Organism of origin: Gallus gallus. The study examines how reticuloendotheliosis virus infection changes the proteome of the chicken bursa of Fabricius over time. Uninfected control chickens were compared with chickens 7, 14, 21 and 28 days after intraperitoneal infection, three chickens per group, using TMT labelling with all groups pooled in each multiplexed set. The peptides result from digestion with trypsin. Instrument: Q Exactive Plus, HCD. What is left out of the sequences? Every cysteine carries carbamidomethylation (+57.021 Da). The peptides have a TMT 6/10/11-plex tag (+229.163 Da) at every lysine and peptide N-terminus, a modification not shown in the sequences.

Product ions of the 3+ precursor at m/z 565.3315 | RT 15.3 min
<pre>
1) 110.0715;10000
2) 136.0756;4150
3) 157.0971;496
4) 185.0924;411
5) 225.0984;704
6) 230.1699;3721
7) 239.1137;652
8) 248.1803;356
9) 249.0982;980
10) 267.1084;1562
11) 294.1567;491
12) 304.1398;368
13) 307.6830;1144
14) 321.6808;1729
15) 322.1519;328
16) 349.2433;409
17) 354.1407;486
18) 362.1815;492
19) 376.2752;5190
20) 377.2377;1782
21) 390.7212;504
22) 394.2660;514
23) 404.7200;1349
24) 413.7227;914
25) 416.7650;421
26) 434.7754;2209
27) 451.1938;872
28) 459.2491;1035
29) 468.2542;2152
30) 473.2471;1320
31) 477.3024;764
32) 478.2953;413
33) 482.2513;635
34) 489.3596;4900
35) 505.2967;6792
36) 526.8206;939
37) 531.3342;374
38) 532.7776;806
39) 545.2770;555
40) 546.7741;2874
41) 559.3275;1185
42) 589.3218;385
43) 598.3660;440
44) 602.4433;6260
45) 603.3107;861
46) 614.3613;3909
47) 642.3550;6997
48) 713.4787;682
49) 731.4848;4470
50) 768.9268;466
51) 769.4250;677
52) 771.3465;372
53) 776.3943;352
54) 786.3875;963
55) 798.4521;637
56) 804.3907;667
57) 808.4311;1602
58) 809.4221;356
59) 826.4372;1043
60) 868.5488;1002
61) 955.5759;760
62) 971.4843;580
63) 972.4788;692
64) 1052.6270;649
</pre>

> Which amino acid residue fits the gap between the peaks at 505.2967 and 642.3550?
Difference 137.0583, in line with histidine (H) (residue mass 137.0589).

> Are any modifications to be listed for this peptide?
No, there is none to report.

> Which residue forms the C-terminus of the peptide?
K = lysine.

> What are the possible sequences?
FQHPSHELLK [99%]

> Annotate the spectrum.
mz,ion
110.0715,immonium H
157.0971,internal PS-CO
185.0924,internal PS
225.0984,internal SH
230.1699,tag ion
239.1137,internal HE-CO
249.0982,internal HE-H2O
267.1084,internal HE
304.1398,internal HPS-H2O
321.6808,b3++
322.1519,internal HPS
349.2433,a1
354.1407,internal SHE
376.2752,y1
377.2377,b1
404.7200,b5-H2O++
413.7227,b5++
434.7754,y5++
451.1938,internal PSHE
473.2471,b6-H2O++
477.3024,a2
478.2953,y6++
482.2513,b6++
489.3596,y2
505.2967,b2
526.8206,y7++
546.7741,b7++
559.3275,precursor-H2O+++
602.4433,y3
603.3107,b8++
614.3613,a3
642.3550,b3
713.4787,y4-H2O
731.4848,y4
808.4311,b5-H2O
826.4372,b5
868.5488,y5
955.5759,y6
1052.6270,y7

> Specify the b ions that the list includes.
b1, b2, b3, b5, b6, b7 and b8.

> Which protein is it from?
La ribonucleoprotein 1, translational regulator (LARP1, A0A8V0Z015), residues 824 to 833; the same sequence is also encoded elsewhere (other genes: 1).

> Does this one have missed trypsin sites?
Zero.

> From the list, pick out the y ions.
y1, y2, y3, y4, y5, y6 and y7.